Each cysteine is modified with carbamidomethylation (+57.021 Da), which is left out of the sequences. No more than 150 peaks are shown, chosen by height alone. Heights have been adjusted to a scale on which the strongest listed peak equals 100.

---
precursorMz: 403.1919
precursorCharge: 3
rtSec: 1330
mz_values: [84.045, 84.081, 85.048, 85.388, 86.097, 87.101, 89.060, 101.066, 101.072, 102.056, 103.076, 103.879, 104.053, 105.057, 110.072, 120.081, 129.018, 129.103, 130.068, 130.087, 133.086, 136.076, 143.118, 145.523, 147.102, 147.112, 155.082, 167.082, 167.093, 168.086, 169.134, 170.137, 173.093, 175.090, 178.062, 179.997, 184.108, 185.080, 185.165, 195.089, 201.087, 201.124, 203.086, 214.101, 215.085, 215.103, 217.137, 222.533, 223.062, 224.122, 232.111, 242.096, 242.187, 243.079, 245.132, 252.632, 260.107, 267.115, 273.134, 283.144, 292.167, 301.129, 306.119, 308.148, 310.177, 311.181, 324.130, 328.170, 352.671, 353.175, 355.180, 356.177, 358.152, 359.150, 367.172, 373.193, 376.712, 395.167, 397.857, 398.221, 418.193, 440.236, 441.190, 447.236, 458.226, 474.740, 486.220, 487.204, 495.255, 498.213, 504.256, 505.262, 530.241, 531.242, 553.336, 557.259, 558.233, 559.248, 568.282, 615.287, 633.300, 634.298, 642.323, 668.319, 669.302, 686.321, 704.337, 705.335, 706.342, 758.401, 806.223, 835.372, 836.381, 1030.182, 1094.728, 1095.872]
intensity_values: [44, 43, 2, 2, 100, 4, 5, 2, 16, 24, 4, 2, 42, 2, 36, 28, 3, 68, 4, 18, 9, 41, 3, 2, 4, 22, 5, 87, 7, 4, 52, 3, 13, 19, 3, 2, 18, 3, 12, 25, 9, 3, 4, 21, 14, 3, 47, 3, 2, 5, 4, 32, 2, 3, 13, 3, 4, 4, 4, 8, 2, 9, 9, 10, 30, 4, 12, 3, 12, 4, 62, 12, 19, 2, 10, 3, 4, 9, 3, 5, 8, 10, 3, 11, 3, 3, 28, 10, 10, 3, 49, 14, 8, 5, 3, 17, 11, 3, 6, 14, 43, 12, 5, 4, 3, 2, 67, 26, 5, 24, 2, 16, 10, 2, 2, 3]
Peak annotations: y1 at 147.11 | y2 at 310.18 | y3 at 447.24 | y3²⁺ at 224.12 | y4 at 504.26 | y4²⁺ at 252.63 | y5 at 633.30 | y6 at 704.34 | y6²⁺ at 352.67 | y7 at 835.37 | y7²⁺ at 418.19 | y8²⁺ at 474.74 | b2 at 260.11 | b3 at 373.19 | y1-H2O at 129.10 | y1-NH3 at 130.09 | y2-H2O at 292.17 | y5-H2O at 615.29 | y5-H2O²⁺ at 308.15 | y6-H2O at 686.32 | b2-H2O at 242.10 | b2-NH3 at 243.08 | b3-H2O at 355.18 | b4-H2O at 486.22 | b4-NH3 at 487.20 | b5-H2O at 557.26 | b8-NH3²⁺ at 441.19 | a1 at 101.07 | a2 at 232.11 | internal GH-CO at 167.09 | internal AE-CO at 173.09 | internal MA-CO at 175.09 | internal GH at 195.09 | internal AE at 201.09 | internal MA at 203.09 | internal ML-CO at 217.14 | internal ML at 245.13 | internal HY-CO at 273.13 | internal HY at 301.13 | internal EGH-H2O at 306.12 | internal EGH at 324.13 | internal GHY at 358.15 | internal AEGH at 395.17 | imm E-H2O at 84.05 | imm K-NH3 at 84.08 | imm L/I at 86.10 | imm E at 102.06 | imm M at 104.05 | imm H at 110.07 | imm Y at 136.08 | imm E-H2O iso1 at 85.05 | imm L/I iso1 at 87.10 | imm M iso1 at 105.06 | y2 iso1 at 311.18 | y6²⁺ iso1 at 353.18 | y4 iso1 at 505.26 | y5 iso1 at 634.30 | y6 iso1 at 705.34 | y6 iso2 at 706.34 | y7 iso1 at 836.38
Top candidate: QMLMAEGHYK [99%]
PTMs: none
Elemental formula: C52H82N14O15S2
Precursor error: +1.1 ppm
Explained intensity: 72%
Order not shown by the fragments: Q1-M2

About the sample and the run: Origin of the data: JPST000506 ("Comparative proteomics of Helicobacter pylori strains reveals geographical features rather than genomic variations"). Sample details: organism: Helicobacter pylori. Digestion was done with trypsin.